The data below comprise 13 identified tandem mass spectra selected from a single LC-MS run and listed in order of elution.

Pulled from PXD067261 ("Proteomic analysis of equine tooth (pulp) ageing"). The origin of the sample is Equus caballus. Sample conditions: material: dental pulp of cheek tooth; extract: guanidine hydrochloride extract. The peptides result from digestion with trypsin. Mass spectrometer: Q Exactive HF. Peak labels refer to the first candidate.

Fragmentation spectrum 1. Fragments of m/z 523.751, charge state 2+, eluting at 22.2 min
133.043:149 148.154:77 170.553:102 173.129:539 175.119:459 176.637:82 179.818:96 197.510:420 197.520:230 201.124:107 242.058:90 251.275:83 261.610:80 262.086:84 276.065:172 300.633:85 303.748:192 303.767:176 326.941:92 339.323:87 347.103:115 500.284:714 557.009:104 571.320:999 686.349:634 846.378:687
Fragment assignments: 175.119 (y1), 500.284 (y4), 571.320 (y5), 686.349 (y6), 846.378 (y7), 201.124 (b2), 173.129 (a2), 262.086 (internal TC[+57.0215]), 276.065 (internal C[+57.0215]D), 347.103 (internal C[+57.0215]DA), 133.043 (immonium C(cam))
Putative peptide: VTC[+57.0215]DAPVER
Match confidence: 0.99
Calculated monoisotopic mass: 1045.4862 Da | Order not shown by the fragments: V1-T2, P6-E8

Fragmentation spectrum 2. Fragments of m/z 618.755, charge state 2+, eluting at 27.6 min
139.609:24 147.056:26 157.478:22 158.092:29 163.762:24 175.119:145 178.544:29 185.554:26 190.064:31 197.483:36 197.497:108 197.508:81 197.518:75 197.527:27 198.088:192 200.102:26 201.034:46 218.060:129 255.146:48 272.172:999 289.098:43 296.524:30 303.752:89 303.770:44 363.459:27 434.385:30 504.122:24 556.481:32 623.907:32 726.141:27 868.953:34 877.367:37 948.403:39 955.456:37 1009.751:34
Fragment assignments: 175.119 (y1), 272.172 (y2), 877.367 (y7), 948.403 (y8), 218.060 (b2), 289.098 (b3), 158.092 (y1-NH3), 255.146 (y2-NH3), 955.456 (y9-CH4SO), 190.064 (a2)
Putative peptide: GC[+57.0215]AADDIM[+15.9949]DPR
Match confidence: 0.99
Calculated monoisotopic mass: 1235.4911 Da | Order not shown by the fragments: G1-C2, D5-D9

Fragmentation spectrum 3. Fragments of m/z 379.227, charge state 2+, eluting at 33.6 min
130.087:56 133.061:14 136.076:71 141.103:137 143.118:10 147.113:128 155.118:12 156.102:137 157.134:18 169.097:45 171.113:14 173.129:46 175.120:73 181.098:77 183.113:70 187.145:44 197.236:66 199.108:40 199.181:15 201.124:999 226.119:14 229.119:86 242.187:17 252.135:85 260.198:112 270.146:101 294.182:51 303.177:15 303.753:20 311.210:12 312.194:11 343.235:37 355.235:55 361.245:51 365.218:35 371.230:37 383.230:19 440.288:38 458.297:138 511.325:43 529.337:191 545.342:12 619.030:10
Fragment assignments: 147.113 (y1), 260.198 (y2), 361.245 (y3), 458.297 (y4), 529.337 (y5), 229.119 (b2), 130.087 (y1-NH3), 242.187 (y2-H2O), 343.235 (y3-H2O), 440.288 (y4-H2O), 511.325 (y5-H2O), 201.124 (a2), 141.103 (internal AP-CO), 169.097 (internal AP), 171.113 (internal PT-CO), 181.098 (internal PT-H2O), 199.108 (internal PT), 252.135 (internal APT-H2O), 270.146 (internal APT), 294.182 (internal PTL-H2O), 312.194 (internal PTL), 383.230 (internal IAPT)
Putative peptide: DIAPTLK
Match confidence: 0.98
Calculated monoisotopic mass: 756.4382 Da | Order not shown by the fragments: D1-I2

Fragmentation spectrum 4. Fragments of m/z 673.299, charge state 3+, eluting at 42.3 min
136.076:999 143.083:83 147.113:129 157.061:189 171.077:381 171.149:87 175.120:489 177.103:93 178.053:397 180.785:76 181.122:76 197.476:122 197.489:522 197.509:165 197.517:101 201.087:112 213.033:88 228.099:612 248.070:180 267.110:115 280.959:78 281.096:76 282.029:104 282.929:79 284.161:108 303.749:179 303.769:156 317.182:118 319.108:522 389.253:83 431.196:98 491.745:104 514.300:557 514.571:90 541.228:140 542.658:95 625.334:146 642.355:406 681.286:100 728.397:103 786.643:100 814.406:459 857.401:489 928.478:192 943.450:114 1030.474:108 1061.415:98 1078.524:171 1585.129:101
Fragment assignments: 175.120 (y1), 514.300 (y4), 642.355 (y5), 814.406 (y7), 943.450 (y8), 1030.474 (y9), 625.334 (y5-NH3), 136.076 (immonium Y)
Putative peptide: YGYTGVAEM[+15.9949]SEGDQPLER
Match confidence: 0.90
Calculated monoisotopic mass: 2016.8735 Da | Order not shown by the fragments: Y1-M9, G12-D13, P15-E17

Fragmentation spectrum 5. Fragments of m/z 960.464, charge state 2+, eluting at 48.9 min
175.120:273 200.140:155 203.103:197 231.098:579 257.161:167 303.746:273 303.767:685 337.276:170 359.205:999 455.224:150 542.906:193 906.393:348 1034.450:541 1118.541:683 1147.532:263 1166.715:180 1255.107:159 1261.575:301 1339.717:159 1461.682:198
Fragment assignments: 175.120 (y1), 359.205 (y3), 906.393 (y8), 1034.450 (y9), 1147.532 (y10), 1261.575 (y11), 1461.682 (y13)
Putative peptide: GGGLSSSLNLQGC[+57.0215]MAQPSR
Match confidence: 0.90
Calculated monoisotopic mass: 1918.8989 Da | Order not shown by the fragments: G1-S6, S7-L8, G12-Q16, P17-S18

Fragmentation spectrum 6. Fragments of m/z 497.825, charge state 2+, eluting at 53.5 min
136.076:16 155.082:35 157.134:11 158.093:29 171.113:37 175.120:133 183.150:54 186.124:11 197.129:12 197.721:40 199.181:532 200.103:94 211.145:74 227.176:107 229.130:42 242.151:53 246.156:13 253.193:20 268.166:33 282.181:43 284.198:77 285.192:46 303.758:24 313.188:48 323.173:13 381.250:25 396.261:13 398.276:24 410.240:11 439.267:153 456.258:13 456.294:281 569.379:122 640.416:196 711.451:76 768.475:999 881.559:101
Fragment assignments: 175.120 (y1), 246.156 (y2), 456.294 (y4), 569.379 (y5), 285.192 (y5++), 640.416 (y6), 711.451 (y7), 768.475 (y8), 881.559 (y9), 227.176 (b2), 284.198 (b3), 158.093 (y1-NH3), 229.130 (y2-NH3), 439.267 (y4-NH3), 199.181 (a2), 171.113 (internal LG), 183.150 (internal LP-CO), 200.103 (internal GAA), 211.145 (internal LP), 242.151 (internal LGA), 282.181 (internal ALP), 313.188 (internal LGAA)
Putative peptide: LLGAALPLAR
Match confidence: 0.99
Calculated monoisotopic mass: 993.6335 Da | Order not shown by the fragments: P7-L8

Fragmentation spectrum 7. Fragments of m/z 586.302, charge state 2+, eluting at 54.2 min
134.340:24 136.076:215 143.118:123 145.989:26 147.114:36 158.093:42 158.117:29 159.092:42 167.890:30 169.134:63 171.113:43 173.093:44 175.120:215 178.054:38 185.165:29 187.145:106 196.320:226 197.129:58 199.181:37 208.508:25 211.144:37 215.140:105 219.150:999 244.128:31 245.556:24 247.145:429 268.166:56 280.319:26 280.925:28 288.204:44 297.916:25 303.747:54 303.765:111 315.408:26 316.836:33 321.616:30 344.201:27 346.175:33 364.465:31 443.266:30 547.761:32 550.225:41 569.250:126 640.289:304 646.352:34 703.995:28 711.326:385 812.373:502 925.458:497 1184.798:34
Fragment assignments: 175.120 (y1), 569.250 (y4), 640.289 (y5), 711.326 (y6), 812.373 (y7), 925.458 (y8), 247.145 (b2), 158.093 (y1-NH3), 443.266 (b4-H2O), 219.150 (a2), 173.093 (internal TA), 187.145 (internal LT-CO), 197.129 (internal LT-H2O), 215.140 (internal LT), 244.128 (internal TAA)
Putative peptide: FVLTAASC[+57.0215]FR
Match confidence: 0.99
Calculated monoisotopic mass: 1170.5856 Da | Order not shown by the fragments: F1-V2, S7-F9

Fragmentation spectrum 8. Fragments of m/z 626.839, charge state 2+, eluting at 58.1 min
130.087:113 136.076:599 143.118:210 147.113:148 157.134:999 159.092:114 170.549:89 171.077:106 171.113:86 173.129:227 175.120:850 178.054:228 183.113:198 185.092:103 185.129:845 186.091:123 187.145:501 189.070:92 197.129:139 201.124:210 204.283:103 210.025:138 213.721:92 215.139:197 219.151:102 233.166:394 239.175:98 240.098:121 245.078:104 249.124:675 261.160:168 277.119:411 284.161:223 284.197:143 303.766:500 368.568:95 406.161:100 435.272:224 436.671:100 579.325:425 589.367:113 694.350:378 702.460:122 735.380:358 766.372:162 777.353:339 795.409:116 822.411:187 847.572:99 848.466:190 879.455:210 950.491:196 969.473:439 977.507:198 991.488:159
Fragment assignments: 175.120 (y1), 579.325 (y5), 694.350 (y6), 822.411 (y7), 969.473 (y8), 185.129 (b2), 284.197 (b3), 157.134 (a2)
Putative peptide: ALVFQDSVAFR
Match confidence: 0.99
Calculated monoisotopic mass: 1251.6612 Da | Order not shown by the fragments: A1-L2, S7-F10
Looks chimeric with: FEELNADLFR/2 at m/z 627.31, with 277.119 (b2), 406.161 (b3), 435.272 (y3), 735.380 (y6), 848.466 (y7), 977.507 (y8)

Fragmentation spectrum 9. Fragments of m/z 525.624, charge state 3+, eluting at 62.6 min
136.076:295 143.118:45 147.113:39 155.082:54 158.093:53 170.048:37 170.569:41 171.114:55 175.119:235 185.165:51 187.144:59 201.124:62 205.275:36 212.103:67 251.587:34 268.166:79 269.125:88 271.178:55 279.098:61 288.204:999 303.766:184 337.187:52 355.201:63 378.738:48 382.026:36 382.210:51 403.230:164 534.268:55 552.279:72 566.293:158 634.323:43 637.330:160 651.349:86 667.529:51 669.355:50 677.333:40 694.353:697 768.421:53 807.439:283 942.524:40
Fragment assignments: 175.119 (y1), 288.204 (y2), 403.230 (y3), 566.293 (y4), 637.330 (y5), 694.353 (y6), 807.439 (y7), 212.103 (b2), 269.125 (b3), 382.210 (b4), 669.355 (b7), 768.421 (b8), 158.093 (y1-NH3), 271.178 (y2-NH3), 677.333 (y6-NH3), 552.279 (b6-H2O), 651.349 (b7-H2O), 143.118 (internal GI-CO), 155.082 (internal PG), 171.114 (internal GI), 201.124 (internal IS), 268.166 (internal PGI), 279.098 (internal YD), 355.201 (internal PGIS), 136.076 (immonium Y)
Putative peptide: NPGISTVVLGAYDLR
Match confidence: 0.99
Calculated monoisotopic mass: 1573.8464 Da | Order not shown by the fragments: N1-P2, S5-V7

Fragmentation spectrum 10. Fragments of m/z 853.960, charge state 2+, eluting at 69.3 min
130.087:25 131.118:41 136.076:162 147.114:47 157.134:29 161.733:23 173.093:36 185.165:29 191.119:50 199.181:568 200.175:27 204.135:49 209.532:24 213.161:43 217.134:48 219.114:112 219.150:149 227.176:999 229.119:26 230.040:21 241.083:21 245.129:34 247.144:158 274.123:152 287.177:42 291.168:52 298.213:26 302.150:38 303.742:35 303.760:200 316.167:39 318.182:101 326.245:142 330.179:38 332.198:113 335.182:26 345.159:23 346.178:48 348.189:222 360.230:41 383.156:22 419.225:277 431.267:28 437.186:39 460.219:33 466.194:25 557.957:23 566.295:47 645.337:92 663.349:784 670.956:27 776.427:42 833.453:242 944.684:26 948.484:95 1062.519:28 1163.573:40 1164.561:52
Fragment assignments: 147.114 (y1), 204.135 (y2), 291.168 (y3), 348.189 (y4), 419.225 (y5), 566.295 (y6), 663.349 (y7), 776.427 (y8), 833.453 (y9), 1062.519 (y11), 1163.573 (y12), 227.176 (b2), 326.245 (b3), 130.087 (y1-NH3), 330.179 (y4-H2O), 645.337 (y7-H2O), 199.181 (a2), 173.093 (internal AT), 185.165 (internal LV-CO), 191.119 (internal FA-CO), 213.161 (internal LV), 217.134 (internal PF-CO), 219.114 (internal FA), 219.150 (internal VF-CO), 245.129 (internal PF), 247.144 (internal VF), 316.167 (internal PFA), 318.182 (internal VFA), 360.230 (internal LVF), 431.267 (internal LVFA), 460.219 (internal PFAGS)
Putative peptide: LLVFATDNGLPFAGSGK
Match confidence: 0.98
Calculated monoisotopic mass: 1705.9039 Da | Order not shown by the fragments: F4-A5, D7-N8

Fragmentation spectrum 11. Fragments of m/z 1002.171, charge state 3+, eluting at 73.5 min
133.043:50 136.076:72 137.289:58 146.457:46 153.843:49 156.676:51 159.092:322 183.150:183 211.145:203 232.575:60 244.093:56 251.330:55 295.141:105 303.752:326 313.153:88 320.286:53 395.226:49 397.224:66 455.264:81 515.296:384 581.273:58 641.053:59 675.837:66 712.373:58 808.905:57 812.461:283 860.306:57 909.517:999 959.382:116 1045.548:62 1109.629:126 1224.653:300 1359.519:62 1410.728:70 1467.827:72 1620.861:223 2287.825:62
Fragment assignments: 515.296 (y5), 812.461 (y8), 909.517 (y9), 455.264 (y9++), 1109.629 (y11), 1224.653 (y12), 1410.728 (y13), 1620.861 (y15), 244.093 (b2), 860.306 (b7), 959.382 (b8), 183.150 (internal LP-CO), 211.145 (internal LP), 295.141 (internal PNT-H2O), 313.153 (internal PNT), 395.226 (internal SLPP), 397.224 (internal PLW), 133.043 (immonium C(cam)), 159.092 (immonium W)
Putative peptide: NEDLC[+57.0215]NNVPNTLPLWDSLPPTVPGSVR
Match confidence: 0.90
Calculated monoisotopic mass: 3003.4760 Da | Order not shown by the fragments: N1-E2, D3-N7, P9-L12, P13-L14, S17-L18, P20-V22, P23-R27

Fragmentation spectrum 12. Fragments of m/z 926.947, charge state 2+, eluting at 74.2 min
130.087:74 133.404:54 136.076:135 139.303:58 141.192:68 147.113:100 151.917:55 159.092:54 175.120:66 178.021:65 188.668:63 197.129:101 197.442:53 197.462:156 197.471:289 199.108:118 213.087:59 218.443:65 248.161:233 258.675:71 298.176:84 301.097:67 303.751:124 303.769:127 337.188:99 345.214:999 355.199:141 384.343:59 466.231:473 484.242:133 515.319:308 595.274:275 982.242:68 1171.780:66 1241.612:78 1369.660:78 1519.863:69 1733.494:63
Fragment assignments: 147.113 (y1), 248.161 (y2), 345.214 (y3), 515.319 (y5), 1369.660 (y12), 484.242 (b5), 130.087 (y1-NH3), 466.231 (b5-H2O), 595.274 (b6-H2O), 199.108 (internal PT), 136.076 (immonium Y)
Putative peptide: [-17.0265]-QGTLTEYC[+57.0215]SALMGLPTK
Match confidence: 0.90
Calculated monoisotopic mass: 1851.8747 Da | Order not shown by the fragments: Q1-T5, E6-M12, G13-L14

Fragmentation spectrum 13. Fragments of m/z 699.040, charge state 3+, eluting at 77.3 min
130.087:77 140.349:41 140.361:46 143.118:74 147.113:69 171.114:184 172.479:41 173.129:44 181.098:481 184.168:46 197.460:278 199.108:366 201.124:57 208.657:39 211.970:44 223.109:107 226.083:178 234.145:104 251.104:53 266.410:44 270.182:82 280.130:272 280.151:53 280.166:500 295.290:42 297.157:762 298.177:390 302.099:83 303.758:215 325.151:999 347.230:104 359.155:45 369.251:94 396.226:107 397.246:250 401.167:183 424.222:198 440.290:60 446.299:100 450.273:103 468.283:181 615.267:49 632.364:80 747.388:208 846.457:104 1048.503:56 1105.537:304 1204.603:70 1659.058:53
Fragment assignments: 147.113 (y1), 234.145 (y2), 347.230 (y3), 446.299 (y4), 632.364 (y6), 747.388 (y7), 846.457 (y8), 1105.537 (y11), 1204.603 (y12), 226.083 (b2), 325.151 (b3), 424.222 (b4), 130.087 (y1-NH3), 297.157 (a3), 396.226 (a4), 143.118 (internal VA-CO), 171.114 (internal VA), 173.129 (internal TV-CO), 181.098 (internal PT-H2O), 199.108 (internal PT), 201.124 (internal TV), 270.182 (internal VVA), 280.166 (internal VPT-H2O), 298.177 (internal VPT), 302.099 (internal DAD), 359.155 (internal VGSD), 369.251 (internal VVAV), 397.246 (internal VVPT), 401.167 (internal DVDA), 468.283 (internal PTVVA)
Putative peptide: [-17.0265]-QNVVPTVVAVGSDVDADVLSK
Match confidence: 0.99
Calculated monoisotopic mass: 2094.0845 Da | Order not shown by the fragments: Q1-N2, P5-A9, G11-D13, A16-D17